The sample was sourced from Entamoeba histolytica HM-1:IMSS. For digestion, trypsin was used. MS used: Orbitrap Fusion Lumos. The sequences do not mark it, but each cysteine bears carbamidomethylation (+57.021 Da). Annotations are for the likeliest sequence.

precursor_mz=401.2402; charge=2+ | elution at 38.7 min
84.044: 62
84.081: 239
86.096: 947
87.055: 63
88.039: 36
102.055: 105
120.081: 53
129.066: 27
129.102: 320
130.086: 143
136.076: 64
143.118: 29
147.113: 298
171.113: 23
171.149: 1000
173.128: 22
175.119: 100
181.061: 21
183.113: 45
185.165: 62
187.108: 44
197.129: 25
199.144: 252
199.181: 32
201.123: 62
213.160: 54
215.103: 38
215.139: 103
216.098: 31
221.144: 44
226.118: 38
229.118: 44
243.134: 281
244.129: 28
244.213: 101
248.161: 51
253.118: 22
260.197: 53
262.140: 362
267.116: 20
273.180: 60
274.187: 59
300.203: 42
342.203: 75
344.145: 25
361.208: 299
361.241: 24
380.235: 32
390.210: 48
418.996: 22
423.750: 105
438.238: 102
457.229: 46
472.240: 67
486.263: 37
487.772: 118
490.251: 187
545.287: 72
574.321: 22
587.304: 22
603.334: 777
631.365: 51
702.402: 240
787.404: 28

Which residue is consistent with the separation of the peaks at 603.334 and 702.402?
The residue matching the gap of 99.068 is valine (V), residue mass 99.068.

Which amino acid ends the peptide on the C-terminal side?
That is lysine (K).

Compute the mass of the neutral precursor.
Evaluating 2 × (m/z − 1.00728) gives 800.466 Da.

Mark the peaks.
mz,ion
147.113,y(1) +K
262.140,y(2) +D
361.208,y(3) +V
490.251,y(4) +E
603.334,y(5) +L
702.402,y(6) +V
199.144,b(2) +VV
129.102,y(1)-H2O
130.086,y(1)-NH3
244.129,y(2)-H2O
472.240,y(4)-H2O
171.149,a(2)
185.165,int(VL-CO)
187.108,int(VD-CO)
201.123,int(EV-CO)
213.160,int(VL)
215.103,int(VD)
215.139,int(LE-CO)
229.118,int(EV)
243.134,int(LE)
342.203,int(VLE)
344.145,int(EVD)
457.229,int(LEVD)
84.044,Imm-E-H2O
84.081,Imm-K-NH3
86.096,Imm-L/I
88.039,Imm-D
102.055,Imm-E

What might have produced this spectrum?
VVLEVDK
Match confidence: 0.99

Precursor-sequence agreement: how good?
Calculated m/z 401.2395 implies an error of +1.8 ppm.

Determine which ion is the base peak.
Identity of m/z 171.149: a(2) - the first 2 residues (VV), charge 1+, minus CO.